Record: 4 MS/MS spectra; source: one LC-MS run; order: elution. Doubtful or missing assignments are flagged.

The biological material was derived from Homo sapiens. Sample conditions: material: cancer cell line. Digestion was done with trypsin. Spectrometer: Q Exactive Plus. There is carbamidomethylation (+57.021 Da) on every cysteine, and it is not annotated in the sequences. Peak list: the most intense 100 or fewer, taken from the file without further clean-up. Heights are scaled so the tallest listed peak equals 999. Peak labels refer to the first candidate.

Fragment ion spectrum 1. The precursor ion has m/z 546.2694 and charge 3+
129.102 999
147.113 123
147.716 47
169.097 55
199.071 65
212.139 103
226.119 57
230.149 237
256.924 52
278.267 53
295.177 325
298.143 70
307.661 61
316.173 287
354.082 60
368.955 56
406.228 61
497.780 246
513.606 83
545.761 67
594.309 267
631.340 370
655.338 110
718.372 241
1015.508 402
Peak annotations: y1 +K 147.113; y4 +SAT 406.228; y6 +PQ 631.340; y6²⁺ 316.173; y7 +S 718.372; y10 +PAE 1015.508; b2 +TK 230.149; y1-H2O 129.102; y6-NH3²⁺ 307.661; y13-H3PO4²⁺ 655.338; b2-H2O 212.139; p-H3PO4³⁺ 513.606; int PA 169.097; int PQ 226.119
Likeliest peptide: TKS[+79.9663]PKPAESPQSATK - 0.90
Modifications: phosphorylation on S3
Formula: C66H114N19O27P
Precursor error: -0.3 ppm
Bonds covered: 6 of 14
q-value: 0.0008
Source protein: Zinc finger protein 318 (ZNF318, Q5VUA4)
Residues: 1035-1049
Precursor neutral mass: 1635.786 Da
Residues the ladder does not order: T1-K2, S3-K5, P6-E8, P10-Q11, S12-T14

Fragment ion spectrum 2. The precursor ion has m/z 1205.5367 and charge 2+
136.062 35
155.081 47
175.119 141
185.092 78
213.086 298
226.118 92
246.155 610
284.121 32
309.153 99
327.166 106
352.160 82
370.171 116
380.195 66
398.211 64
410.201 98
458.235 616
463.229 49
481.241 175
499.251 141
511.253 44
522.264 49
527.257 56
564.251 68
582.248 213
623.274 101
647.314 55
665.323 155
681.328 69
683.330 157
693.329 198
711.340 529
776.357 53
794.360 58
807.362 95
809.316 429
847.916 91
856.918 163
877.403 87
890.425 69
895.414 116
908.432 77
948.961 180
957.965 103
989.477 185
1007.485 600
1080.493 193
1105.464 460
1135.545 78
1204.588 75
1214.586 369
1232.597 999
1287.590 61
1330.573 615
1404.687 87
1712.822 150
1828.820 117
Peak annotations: y1 +R 175.119; y2 +A 246.155; y4 +PD 458.235; y7 +PSS[+79.9663] 809.316; y10 +PAQ 1105.464; y13 +PGA 1330.573; y19 1828.820; b7 582.248; b10 +PGA 807.362; b13 +TAT 1080.493; y5-H3PO4 527.257; y7-H3PO4 711.340; y10-H3PO4 1007.485; y12-H3PO4 1135.545; y13-H3PO4 1232.597; y15-H3PO4 1404.687; y21-H3PO4²⁺ 957.965; b16-H2O 1287.590; int PG 155.081; int PS 185.092; int PD 213.086; int QP 226.118; int APD 284.121; int PGAT 327.166; int PSPGA 410.201; int PAQPS 481.241; int PGATAT 499.251; int PSPGAT 511.253; int PGAPAQ 522.264
Likeliest peptide: GGAPDPSPGATATPGAPAQPSS[+79.9663]PDAR - 0.85 / other - 0.15
Modifications: phosphorylation on S22
Formula: C97H153N30O40P
Precursor error: -0.4 ppm
Bonds covered: 8 of 25
Source protein: Zinc finger and BTB domain-containing protein 7A (ZBTB7A, O95365)
Residues: 505-530
Precursor neutral mass: 2409.059 Da
Residues the ladder does not order: G1-S7, P8-A10, T11-T13, P14-A16, P17-Q19, P20-S22, P23-D24

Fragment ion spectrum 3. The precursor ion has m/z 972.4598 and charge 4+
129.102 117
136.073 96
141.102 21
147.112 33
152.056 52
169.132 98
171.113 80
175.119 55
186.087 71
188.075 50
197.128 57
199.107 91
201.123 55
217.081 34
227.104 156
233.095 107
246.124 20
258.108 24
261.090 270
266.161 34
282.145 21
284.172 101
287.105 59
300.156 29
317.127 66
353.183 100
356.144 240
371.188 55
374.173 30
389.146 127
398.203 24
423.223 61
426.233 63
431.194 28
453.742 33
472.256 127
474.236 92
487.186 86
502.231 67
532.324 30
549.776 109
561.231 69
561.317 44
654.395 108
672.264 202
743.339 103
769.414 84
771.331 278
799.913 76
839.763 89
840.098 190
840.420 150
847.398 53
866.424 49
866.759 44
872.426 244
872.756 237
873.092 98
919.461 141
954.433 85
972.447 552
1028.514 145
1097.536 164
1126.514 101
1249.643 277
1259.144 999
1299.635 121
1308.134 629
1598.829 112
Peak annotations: y1 +K 147.112; y2 +H 284.172; y6 654.395; y7 +D 769.414; y8²⁺ +H 453.742; y14 1598.829; y14²⁺ 799.913; y23²⁺ 1308.134; y23³⁺ 872.426; b2 +ME 261.090; b3 +L 374.173; b4 +G 431.194; b5 +A 502.231; y1-H2O 129.102; y2-H2O 266.161; y11-H2O 1299.635; y23-H3PO4²⁺ 1259.144; a2 233.095; a5 474.236; int VP-CO 169.132; int LG 171.113; int GQ 186.087; int VP 197.128; int PE-CO 199.107; int SL 201.123; int PE 227.104; int ELG-H2O 282.145; int ELG 300.156; int MGQ 317.127; int PEE 356.144; int ELGA 371.188; int PPLD 423.223; int PEEM 487.186; int PEEMGQ 672.264; Imm-Y 136.073; y23³⁺ M+1 872.756; y23³⁺ M+2 873.092
Likeliest peptide: MELGAPEEMGQVPPLDSRPSS[+79.9663]PALYFTHDASLVHK - 0.60 / MELGAPEEMGQVPPLDS[+79.9663]RPSSPALYFTHDASLVHK - 0.20 / MELGAPEEMGQVPPLDSRPS[+79.9663]SPALYFTHDASLVHK - 0.10
Too few site-determining ions to place the modification firmly.
Source protein: TSC22 domain family protein 4 (TSC22D4, Q9Y3Q8)
Residues: 244-278
Precursor neutral mass: 3885.810 Da

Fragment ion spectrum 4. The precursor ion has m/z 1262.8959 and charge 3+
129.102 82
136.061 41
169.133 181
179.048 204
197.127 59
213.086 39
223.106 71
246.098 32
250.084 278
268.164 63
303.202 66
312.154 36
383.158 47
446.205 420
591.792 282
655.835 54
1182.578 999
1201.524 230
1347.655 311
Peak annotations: y12 1182.578; y12²⁺ 591.792; y13²⁺ +K 655.835; b10 1201.524; b5-H2O²⁺ 312.154; int NM[+15.9949]AL 446.205
Likeliest peptide: HNLFEDNM[+15.9949]ALPS[+79.9663]ESVS[+79.9663]SLTDLKPPTGSNQASPAR - 0.05 / HNLFEDNM[+15.9949]ALPS[+79.9663]ESVSS[+79.9663]LTDLKPPTGSNQASPAR - 0.05 / HNLFEDNM[+15.9949]ALPS[+79.9663]ES[+79.9663]VSSLTDLKPPTGSNQASPAR - 0.05 / HNLFEDNM[+15.9949]ALPSES[+79.9663]VSS[+79.9663]LTDLKPPTGSNQASPAR - 0.05 / other - 0.80
Too few site-determining ions to place the modification firmly.
Precursor neutral mass: 3785.666 Da